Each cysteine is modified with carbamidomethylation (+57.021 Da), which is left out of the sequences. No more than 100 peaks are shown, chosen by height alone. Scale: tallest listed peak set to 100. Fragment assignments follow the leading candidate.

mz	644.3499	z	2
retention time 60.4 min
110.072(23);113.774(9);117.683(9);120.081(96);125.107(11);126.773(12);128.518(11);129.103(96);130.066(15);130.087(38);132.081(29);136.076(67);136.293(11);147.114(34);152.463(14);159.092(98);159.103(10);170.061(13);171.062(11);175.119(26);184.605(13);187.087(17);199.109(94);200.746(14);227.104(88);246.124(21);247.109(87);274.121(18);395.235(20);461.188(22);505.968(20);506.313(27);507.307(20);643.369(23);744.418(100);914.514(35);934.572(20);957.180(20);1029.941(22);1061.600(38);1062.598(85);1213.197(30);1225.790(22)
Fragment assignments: 175.119 y1 +R, 506.313 y4 +FIA, 744.418 y6 +TH, 914.514 y8 +GI, 1061.600 y9 +F, 227.104 b2 +PE, 199.109 a2, 110.072 immonium H, 120.081 immonium F
Suggested sequence: PEFGITHFIAR
P(correct): 0.99
Protein's organism: Homo sapiens
Residues whose order the peaks leave open: P1-E2, G4-I5, T6-H7, F8-A10

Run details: The sample analysed here came from Homo sapiens. Fragmentation was done with HCD.